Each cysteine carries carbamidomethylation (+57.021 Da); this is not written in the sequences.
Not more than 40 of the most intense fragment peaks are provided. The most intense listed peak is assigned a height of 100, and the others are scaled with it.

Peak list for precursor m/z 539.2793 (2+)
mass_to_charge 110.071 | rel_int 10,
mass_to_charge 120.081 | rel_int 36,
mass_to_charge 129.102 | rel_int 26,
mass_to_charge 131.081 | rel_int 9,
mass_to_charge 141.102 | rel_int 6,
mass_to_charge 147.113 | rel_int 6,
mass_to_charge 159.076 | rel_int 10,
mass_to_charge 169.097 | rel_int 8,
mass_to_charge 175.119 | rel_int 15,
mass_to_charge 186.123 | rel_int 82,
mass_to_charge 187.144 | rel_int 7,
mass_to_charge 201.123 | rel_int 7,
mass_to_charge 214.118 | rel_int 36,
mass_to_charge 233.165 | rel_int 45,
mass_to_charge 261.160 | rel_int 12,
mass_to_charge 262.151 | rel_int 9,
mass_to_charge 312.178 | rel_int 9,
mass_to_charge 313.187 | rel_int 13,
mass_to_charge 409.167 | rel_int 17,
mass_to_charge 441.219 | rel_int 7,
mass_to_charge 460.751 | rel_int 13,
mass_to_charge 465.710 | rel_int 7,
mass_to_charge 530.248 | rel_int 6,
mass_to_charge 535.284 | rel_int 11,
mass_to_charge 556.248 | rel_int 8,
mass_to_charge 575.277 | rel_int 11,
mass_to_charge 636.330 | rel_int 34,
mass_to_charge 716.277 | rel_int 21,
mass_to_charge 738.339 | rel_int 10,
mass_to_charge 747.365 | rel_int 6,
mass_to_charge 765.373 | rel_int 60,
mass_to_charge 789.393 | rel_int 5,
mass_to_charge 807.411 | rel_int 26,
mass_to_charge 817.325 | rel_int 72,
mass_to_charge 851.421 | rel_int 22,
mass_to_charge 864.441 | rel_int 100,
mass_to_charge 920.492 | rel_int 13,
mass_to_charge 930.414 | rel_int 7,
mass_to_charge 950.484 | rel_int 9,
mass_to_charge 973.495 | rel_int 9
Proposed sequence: NVVETSSSVR
Assignment confidence: very strong, 99%
Runners-up: nothing close
Modifications: none; Bonds covered: 5 of 9; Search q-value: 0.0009; Protein match: Kinectin (KTN1, Q86UP2); Residues: 103-112; Observed mass: 1076.544 Da; Stretches of unproven order: N1-V2, S6-V9
Annotated peaks:
| m/z | ion |
|---|---|
| 175.119 | y1 |
| 535.284 | y5 |
| 636.330 | y6 |
| 765.373 | y7 |
| 864.441 | y8 |
| 214.118 | b2 |
| 313.187 | b3 |
| 747.365 | y7-H2O |
| 186.123 | a2 |

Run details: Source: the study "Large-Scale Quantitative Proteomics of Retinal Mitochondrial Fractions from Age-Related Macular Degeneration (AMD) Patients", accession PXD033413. The biological material was derived from Homo sapiens. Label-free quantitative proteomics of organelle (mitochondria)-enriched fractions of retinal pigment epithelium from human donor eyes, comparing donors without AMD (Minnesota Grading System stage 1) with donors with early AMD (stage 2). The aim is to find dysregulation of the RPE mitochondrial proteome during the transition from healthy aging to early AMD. The proteins underwent trypsin digestion. What were the spectra measured on? Orbitrap Fusion Lumos.